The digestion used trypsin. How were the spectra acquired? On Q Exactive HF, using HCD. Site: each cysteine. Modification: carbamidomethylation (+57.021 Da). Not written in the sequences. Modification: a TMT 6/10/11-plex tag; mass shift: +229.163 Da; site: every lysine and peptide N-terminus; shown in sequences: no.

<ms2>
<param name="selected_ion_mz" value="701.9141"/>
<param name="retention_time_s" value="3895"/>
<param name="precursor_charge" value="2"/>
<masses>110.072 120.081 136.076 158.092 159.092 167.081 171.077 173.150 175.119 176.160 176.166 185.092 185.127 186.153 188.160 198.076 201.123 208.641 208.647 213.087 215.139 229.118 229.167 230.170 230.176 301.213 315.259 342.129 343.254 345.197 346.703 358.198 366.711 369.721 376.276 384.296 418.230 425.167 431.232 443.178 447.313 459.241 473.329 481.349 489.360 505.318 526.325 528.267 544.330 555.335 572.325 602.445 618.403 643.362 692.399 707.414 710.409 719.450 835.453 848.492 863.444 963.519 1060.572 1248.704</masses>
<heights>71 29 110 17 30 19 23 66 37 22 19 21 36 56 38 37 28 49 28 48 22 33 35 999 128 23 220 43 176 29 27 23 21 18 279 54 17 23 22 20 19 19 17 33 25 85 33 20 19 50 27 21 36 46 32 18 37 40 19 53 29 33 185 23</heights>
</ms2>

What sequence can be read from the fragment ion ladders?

Since the precursor at m/z 701.9141 has charge 2+, its neutral mass is 1401.814 Da.

y ladder from the C-terminus, baseline water + proton = 19.018:
y1 376.276: +357.258 = K(+229.16)
y2 505.318: +129.042 = E
y3 618.403: +113.085 = L/I
y4 719.450: +101.047 = T
y5 848.492: +129.042 = E
y6 963.519: +115.027 = D
y7 1060.572: +97.053 = P
Last y ion to whole peptide (MH+): 342.25 = L/I with the terminal +229.16

b ions, from the N-terminus, starting at a proton (1.007):
b1 343.254: +342.247 = L/I with the terminal +229.16
b3 555.335: +212.081 = a gap consistent with D + P

Sequence matched: IPDETLEK (theoretical mass 1401.812 Da). The ladders do not distinguish L from I.

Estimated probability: 99%
Peak labels:
m/z 230.170: intact tag
m/z 315.259: a1
m/z 342.129: int(PDE)
m/z 343.254: b1
m/z 376.276: y1
m/z 443.178: int(PDET)
m/z 505.318: y2
m/z 555.335: b3
m/z 618.403: y3
m/z 719.450: y4
m/z 848.492: y5
m/z 963.519: y6
m/z 1060.572: y7